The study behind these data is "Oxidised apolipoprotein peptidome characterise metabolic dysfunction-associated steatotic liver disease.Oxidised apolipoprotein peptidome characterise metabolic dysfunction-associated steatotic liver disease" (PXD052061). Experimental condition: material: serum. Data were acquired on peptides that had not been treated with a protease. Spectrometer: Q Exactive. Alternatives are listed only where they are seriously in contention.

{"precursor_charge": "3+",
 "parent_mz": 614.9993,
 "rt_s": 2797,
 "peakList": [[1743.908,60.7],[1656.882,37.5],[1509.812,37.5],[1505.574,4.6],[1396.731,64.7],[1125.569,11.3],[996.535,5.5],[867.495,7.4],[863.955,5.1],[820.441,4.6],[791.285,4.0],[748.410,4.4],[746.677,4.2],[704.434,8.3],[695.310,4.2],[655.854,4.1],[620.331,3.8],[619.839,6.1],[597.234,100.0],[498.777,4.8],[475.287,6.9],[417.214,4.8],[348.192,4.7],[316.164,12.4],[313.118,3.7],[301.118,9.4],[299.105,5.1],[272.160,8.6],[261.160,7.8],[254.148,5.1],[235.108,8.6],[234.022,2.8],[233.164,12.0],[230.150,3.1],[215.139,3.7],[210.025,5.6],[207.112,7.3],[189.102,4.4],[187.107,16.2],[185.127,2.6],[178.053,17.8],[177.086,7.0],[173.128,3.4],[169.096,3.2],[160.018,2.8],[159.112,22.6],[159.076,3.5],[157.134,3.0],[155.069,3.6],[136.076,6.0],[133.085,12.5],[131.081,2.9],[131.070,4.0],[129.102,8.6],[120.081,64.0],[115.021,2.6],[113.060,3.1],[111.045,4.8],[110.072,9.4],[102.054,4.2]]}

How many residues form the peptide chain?
Its length is 16 residues.

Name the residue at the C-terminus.
Threonine (T).

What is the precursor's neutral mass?
1841.976 Da, from (m/z − 1.00728) × 3.

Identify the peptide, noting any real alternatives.
VSFLSALEEYTKKLNT (99%)

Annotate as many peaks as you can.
{"y(4)": 475.287, "y(6)": 704.434, "y(7)": 867.495, "y(8)": 996.535, "y(8)++": 498.777, "y(9)": 1125.569, "y(10)++": 619.839, "y(12)": 1396.731, "y(13)": 1509.812, "y(14)": 1656.882, "y(15)": 1743.908, "b(2)": 187.107, "y(1)-H2O": 102.054, "y(14)-NH3++": 820.441, "y(15)-NH3++": 863.955, "b(2)-H2O": 169.096, "b(3)-H2O": 316.164, "a(2)": 159.112, "int(SA-CO)": 131.081, "int(AL-CO)": 157.134, "int(SA)": 159.076, "int(AL)": 185.127, "int(SF-CO)": 207.112, "int(TK)": 230.150, "int(FL-CO)": 233.164, "int(SF)": 235.108, "int(LSA-H2O)": 254.148, "int(FL)": 261.160, "int(LSA)": 272.160, "int(SFL)": 348.192, "immonium F": 120.081, "immonium Y": 136.076}

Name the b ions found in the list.
b2.

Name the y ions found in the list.
y4, y6, y7, y8, y9, y10, y12, y13, y14 and y15.